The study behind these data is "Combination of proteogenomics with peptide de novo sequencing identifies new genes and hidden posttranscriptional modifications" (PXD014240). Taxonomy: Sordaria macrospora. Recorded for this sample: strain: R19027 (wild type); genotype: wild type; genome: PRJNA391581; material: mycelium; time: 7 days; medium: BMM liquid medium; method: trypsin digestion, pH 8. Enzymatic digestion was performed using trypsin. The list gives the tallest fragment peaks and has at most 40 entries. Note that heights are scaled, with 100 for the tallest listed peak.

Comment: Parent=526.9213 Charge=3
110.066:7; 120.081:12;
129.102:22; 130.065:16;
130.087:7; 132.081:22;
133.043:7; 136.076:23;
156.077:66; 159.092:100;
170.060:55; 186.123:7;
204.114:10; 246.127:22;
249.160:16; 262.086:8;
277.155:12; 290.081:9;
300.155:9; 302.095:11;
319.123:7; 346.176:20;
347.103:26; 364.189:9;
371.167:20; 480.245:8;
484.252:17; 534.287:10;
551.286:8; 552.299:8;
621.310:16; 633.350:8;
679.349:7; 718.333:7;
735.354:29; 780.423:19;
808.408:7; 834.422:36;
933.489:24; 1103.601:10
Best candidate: WC(+57.02)EGLVVNHLSQH
ID confidence: secure, 99%
Mods: carbamidomethylation on C2
Intensity explained: 54%
Cleavages seen: 8 of 12
Labelled peaks: 159.092 [imm. W]; 156.077 [y1]; 834.422 [y7]; 735.354 [y6]; 347.103 [int C(+57.02)EG]; 933.489 [y8]; 371.167 [y3]; 484.252 [y4]; 621.310 [y5]; 1103.601 [y10]; 290.081 [int C(+57.02)E]; 300.155 [int EGL]; 262.086 [int C(+57.02)E-28]; 552.299 [y10^2+]; 133.043 [imm. C(cam)]; 319.123 [a2]; 718.333 [y6-17]